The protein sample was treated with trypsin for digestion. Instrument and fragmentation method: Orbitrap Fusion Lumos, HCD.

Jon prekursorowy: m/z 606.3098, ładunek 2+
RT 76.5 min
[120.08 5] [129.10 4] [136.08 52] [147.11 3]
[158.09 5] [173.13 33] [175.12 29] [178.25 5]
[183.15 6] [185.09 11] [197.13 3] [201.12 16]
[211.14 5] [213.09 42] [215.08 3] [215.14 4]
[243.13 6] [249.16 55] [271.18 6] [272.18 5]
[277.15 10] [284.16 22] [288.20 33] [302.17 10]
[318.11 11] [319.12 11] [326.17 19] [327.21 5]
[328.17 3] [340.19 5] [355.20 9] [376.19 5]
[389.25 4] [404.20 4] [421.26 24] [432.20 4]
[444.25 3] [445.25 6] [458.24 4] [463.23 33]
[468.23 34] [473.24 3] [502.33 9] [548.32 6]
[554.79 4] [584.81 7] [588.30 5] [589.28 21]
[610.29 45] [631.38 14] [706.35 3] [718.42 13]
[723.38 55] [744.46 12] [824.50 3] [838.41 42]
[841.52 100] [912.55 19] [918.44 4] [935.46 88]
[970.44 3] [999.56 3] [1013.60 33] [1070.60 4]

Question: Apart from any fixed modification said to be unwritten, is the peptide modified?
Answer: Nope.

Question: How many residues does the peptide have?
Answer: Residue count: 10.

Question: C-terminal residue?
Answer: Arginine, R.

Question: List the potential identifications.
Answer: YLPDLFSSNR
Assignment confidence: very strong
Not ruled out: -

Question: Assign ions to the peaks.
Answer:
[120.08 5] [F immonium] [129.10 4] [unknown] [136.08 52] [Y immonium] [147.11 3] [unknown]
[158.09 5] [y1-NH3] [173.13 33] [unknown] [175.12 29] [y1] [178.25 5] [unknown]
[183.15 6] [internal-LP-CO] [185.09 11] [internal-PD-CO] [197.13 3] [unknown] [201.12 16] [unknown]
[211.14 5] [internal-LP] [213.09 42] [internal-PD] [215.08 3] [unknown] [215.14 4] [unknown]
[243.13 6] [unknown] [249.16 55] [a2] [271.18 6] [unknown] [272.18 5] [unknown]
[277.15 10] [b2] [284.16 22] [unknown] [288.20 33] [unknown] [302.17 10] [unknown]
[318.11 11] [unknown] [319.12 11] [unknown] [326.17 19] [internal-LPD] [327.21 5] [unknown]
[328.17 3] [unknown] [340.19 5] [unknown] [355.20 9] [unknown] [376.19 5] [y3]
[389.25 4] [unknown] [404.20 4] [unknown] [421.26 24] [unknown] [432.20 4] [unknown]
[444.25 3] [unknown] [445.25 6] [unknown] [458.24 4] [unknown] [463.23 33] [y4]
[468.23 34] [y8^2+] [473.24 3] [internal-PDLF] [502.33 9] [unknown] [548.32 6] [unknown]
[554.79 4] [unknown] [584.81 7] [unknown] [588.30 5] [unknown] [589.28 21] [unknown]
[610.29 45] [y5] [631.38 14] [unknown] [706.35 3] [y6-NH3] [718.42 13] [unknown]
[723.38 55] [y6] [744.46 12] [unknown] [824.50 3] [unknown] [838.41 42] [y7]
[841.52 100] [unknown] [912.55 19] [unknown] [918.44 4] [unknown] [935.46 88] [y8]
[970.44 3] [unknown] [999.56 3] [unknown] [1013.60 33] [unknown] [1070.60 4] [unknown]

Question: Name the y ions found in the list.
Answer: y1, y3, y4, y5, y6, y7 and y8.

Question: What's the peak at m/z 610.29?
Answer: Peak m/z 610.29 -> y5: the last 5 residues (FSSNR), charge 1+.